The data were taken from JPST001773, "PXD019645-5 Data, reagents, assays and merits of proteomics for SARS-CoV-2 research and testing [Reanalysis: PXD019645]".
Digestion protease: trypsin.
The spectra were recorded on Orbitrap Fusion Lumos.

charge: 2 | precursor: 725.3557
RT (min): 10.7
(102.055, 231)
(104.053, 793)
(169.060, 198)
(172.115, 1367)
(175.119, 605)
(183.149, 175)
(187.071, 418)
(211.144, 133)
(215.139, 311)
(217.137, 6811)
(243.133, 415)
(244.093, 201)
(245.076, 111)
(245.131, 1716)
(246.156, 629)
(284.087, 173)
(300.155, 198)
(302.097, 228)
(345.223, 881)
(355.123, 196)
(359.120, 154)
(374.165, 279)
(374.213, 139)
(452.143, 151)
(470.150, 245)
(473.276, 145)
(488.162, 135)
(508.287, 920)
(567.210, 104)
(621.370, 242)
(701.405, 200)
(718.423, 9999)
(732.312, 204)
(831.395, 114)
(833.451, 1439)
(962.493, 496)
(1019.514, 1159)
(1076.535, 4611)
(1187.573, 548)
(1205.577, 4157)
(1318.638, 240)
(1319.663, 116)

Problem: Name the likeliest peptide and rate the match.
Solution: MLEGGEDPLYVAR (almost certain)

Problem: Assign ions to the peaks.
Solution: 102.055 is immonium E | 104.053 is immonium M | 169.060 is int EG-H2O | 175.119 is y1 | 183.149 is int PL-CO | 187.071 is int EG | 211.144 is int PL | 215.139 is int LE-CO | 217.137 is a2 | 243.133 is int LE | 244.093 is int EGG | 245.076 is int ED | 245.131 is b2 | 246.156 is y2 | 284.087 is int GED-H2O | 300.155 is int LEG | 302.097 is int GED | 345.223 is y3 | 359.120 is int GGED | 473.276 is int PLYV | 508.287 is y4 | 621.370 is y5 | 718.423 is y6 | 833.451 is y7 | 962.493 is y8 | 1019.514 is y9 | 1076.535 is y10 | 1187.573 is y11-H2O | 1205.577 is y11

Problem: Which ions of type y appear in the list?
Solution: y1, y2, y3, y4, y5, y6, y7, y8, y9, y10 and y11.

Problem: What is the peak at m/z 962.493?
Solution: m/z 962.493, ion y8, the last 8 residues (EDPLYVAR), charge 1+.

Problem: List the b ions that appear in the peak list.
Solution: b2.